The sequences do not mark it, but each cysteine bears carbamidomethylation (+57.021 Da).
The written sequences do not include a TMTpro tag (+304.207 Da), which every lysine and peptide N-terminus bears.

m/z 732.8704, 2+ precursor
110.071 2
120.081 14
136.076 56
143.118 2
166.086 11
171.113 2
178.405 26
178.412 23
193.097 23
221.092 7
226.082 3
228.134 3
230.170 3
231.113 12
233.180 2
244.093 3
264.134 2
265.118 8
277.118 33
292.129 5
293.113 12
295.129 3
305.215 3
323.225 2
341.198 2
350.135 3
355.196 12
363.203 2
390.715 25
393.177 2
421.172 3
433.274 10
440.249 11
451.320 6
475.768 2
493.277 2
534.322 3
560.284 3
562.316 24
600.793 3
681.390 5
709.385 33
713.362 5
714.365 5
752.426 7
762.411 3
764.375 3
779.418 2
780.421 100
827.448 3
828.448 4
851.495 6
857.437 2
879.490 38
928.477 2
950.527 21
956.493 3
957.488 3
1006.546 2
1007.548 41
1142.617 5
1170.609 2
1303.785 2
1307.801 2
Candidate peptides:
- QEFAVAGYEF (confident, 99%)
PTMs: only the fixed ones
Chemical formula: C63[13C]7H98N12[15N]2O20
Theoretical neutral mass: 1463.7257 Da
Error: +0.3 ppm
Intensity explained: 73%
Cleavages seen: 9 of 9
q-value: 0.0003
Protein: Tetratricopeptide repeat protein 19, mitochondrial (TTC19, Q6DKK2)
Taxon: Homo sapiens
Precursor neutral mass: 1463.726 Da
Peptide ends: one end was not made by the enzyme
Order not shown by the fragments: none
Explained peaks:
| m/z | ion |
|---|---|
| 166.09 | y1 |
| 295.13 | y2 |
| 433.27 | b1 |
| 562.32 | b2 |
| 709.39 | b3 |
| 780.42 | b4 |
| 879.49 | b5 |
| 950.53 | b6 |
| 1007.55 | b7 |
| 1170.61 | b8 |
| 277.12 | y2-H2O |
| 762.41 | b4-H2O |
| 534.32 | a2 |
| 681.39 | a3 |
| 752.43 | a4 |
| 851.50 | a5 |
| 1142.62 | a8 |
| 143.12 | internal AV-CO |
| 171.11 | internal AV |
| 193.10 | internal GY-CO |
| 221.09 | internal GY |
| 228.13 | internal VAG |
| 265.12 | internal YE-CO |
| 292.13 | internal AGY |
| 293.11 | internal YE |
| 350.14 | internal GYE |
| 421.17 | internal AGYE |
| 120.08 | imm(F) |
| 136.08 | imm(Y) |
| 305.22 | intact tag |

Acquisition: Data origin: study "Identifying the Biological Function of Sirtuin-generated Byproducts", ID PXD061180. Organism of origin: Homo sapiens. Sample conditions: strain: HCT116; material: cell lysate; extract: soluble fraction after 48-58 °C heat gradient; multiplexed treatments: water control, O-acetyl-ADP-ribose, ADP-ribose, nicotinamide, NAD, AMP (1 mM each). Proteolysis: trypsin. MS instrument: Orbitrap Fusion Lumos | fragmentation: HCD.